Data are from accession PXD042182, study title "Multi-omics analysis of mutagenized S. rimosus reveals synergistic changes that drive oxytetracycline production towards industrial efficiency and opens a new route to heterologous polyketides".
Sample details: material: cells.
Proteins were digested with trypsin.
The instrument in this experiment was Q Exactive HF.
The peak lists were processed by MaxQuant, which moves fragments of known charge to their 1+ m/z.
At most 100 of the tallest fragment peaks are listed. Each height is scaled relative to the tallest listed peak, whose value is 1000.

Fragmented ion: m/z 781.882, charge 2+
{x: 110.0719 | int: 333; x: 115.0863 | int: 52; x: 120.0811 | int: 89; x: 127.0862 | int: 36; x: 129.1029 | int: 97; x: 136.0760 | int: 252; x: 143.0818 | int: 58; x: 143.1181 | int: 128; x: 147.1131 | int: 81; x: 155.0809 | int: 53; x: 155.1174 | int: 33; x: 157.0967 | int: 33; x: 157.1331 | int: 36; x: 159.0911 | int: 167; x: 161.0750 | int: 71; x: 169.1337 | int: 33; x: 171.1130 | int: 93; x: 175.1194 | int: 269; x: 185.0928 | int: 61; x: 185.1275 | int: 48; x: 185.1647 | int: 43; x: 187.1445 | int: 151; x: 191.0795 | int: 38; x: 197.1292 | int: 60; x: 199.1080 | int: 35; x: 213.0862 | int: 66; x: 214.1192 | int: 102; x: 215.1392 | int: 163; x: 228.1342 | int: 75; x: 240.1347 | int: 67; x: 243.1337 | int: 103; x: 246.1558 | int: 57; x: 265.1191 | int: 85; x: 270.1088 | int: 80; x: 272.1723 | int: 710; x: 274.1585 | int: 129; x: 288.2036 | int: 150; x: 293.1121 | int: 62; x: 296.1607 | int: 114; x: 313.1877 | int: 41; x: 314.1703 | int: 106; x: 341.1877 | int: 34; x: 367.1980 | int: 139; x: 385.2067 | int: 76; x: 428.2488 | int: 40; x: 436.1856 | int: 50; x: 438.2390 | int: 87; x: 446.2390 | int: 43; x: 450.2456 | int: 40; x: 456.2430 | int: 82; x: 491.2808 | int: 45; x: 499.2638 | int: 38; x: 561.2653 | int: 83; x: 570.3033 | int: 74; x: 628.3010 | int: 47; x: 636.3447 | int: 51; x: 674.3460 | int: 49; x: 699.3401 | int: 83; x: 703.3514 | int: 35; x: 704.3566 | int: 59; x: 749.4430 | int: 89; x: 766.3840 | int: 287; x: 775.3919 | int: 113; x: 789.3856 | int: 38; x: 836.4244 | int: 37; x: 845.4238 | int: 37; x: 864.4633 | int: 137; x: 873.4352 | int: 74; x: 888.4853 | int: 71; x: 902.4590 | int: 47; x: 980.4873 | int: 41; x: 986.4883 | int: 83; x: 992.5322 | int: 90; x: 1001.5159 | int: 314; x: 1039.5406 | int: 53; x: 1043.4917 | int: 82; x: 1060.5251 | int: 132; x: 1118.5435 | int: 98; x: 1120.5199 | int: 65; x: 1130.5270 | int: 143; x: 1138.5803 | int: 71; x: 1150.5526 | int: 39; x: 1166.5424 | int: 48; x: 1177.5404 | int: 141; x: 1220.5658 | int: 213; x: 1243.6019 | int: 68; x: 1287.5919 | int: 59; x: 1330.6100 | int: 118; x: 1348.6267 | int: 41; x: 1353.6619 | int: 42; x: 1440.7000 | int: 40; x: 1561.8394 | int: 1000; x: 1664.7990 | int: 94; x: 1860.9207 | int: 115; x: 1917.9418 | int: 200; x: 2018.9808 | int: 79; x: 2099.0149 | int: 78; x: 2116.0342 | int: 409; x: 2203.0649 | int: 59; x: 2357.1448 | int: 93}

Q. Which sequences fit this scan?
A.
  TLQC[+57.0215]GDLTLDAEAR (confidence 0.90)

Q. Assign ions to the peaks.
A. y(1) 175.12, y(11) 1220.57, b(2) 215.14, a(2) 187.14, y(10) 1060.53, y(12)-18 1330.61, y(7) 775.39, y(9)-17 986.49, y(5) 561.27, y(10)-17 1043.49, y(8) 888.49, b(2)-18 197.13, y(2) 246.16, y(6) 674.35, y(4) 446.24, y(12) 1348.63

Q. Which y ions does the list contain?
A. y1, y2, y4, y5, y6, y7, y8, y10, y11 and y12.

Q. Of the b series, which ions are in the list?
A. b2.

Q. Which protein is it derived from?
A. Transcriptional regulatory protein TcrA (tcrA3, A0ABY3Z4P6), residues 127 to 140.

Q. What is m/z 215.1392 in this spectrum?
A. m/z: 215.1392 | Ion: b(2) | Description: the first 2 residues (TL), charge 1+